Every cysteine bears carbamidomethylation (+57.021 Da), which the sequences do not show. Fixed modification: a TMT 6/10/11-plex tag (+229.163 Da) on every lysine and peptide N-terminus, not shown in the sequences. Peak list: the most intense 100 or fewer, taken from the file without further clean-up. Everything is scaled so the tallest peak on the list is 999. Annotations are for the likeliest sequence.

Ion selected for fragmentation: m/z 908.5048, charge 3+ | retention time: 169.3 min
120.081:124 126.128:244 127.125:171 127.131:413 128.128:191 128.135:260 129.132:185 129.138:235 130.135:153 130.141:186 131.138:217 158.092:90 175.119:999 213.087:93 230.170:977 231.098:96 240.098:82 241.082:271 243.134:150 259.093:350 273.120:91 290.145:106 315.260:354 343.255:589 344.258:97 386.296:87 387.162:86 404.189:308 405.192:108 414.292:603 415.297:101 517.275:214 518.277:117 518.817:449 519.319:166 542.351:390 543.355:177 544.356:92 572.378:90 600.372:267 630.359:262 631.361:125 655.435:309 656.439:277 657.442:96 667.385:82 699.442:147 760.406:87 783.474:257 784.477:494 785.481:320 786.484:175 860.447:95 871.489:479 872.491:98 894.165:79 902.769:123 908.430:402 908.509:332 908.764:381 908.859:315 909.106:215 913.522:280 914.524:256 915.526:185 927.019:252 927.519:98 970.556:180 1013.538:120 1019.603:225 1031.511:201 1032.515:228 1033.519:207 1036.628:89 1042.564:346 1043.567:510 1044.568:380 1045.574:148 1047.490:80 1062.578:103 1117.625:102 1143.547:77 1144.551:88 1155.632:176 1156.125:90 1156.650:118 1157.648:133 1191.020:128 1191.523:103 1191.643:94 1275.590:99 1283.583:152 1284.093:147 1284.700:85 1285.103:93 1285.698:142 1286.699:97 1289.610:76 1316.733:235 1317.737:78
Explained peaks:
  175.119 y1+
  230.170 whole tag
  414.292 b2+
  343.255 b1+
  871.489 b6+
  518.817 y9++
  127.131 reporter
  315.260 a1+
  908.509 parent+++
  600.372 b3+
  128.135 reporter
  783.474 y7+
  927.019 y17++
  126.128 reporter
  129.138 reporter
  1316.733 y12-NH3+
  1019.603 y9-NH3+
  131.138 reporter
  128.128 reporter
  130.141 reporter
  129.132 reporter
  970.556 b7+
  127.125 reporter
  519.319 y9++ M+1
  130.135 reporter
  699.442 b4+
  120.081 immonium F
  1062.578 y20++
  1117.625 b8+
  415.297 b2+ M+1
  872.491 b6+ M+1
  927.519 y17++ M+1
  344.258 b1+ M+1
  572.378 a3+
  158.092 y1-NH3+
  1036.628 y9+
  386.296 a2+
  667.385 y12++
  1317.737 y12-NH3+ M+1
Ranking:
* LAWVGDVFTATPAEPRPLTSPLR (prob. 99%)
Calculated monoisotopic mass: 2722.5009 Da
Error: -3.1 ppm
Bond coverage: 11 of 22
Protein: Protein PRRC2A (PRRC2A, P48634)
Protein positions: 789-811
Species: Homo sapiens
Order not shown by the fragments: G5-D6, T9-T11, P12-E14, P15-R16, P17-L22

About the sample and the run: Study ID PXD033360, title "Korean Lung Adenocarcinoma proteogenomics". The sample under study is from Homo sapiens. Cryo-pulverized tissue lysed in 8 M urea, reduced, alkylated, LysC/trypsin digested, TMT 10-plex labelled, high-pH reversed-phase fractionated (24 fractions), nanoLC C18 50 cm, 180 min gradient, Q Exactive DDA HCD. Sample conditions: material: lung tissue; clinical group: never-smoker lung adenocarcinoma without EGFR or ALK alteration; extract: tryptic peptides, high-pH reversed-phase fraction, global proteome; fraction: 24. The protease used was trypsin. Which instrument and fragmentation? Q Exactive and HCD.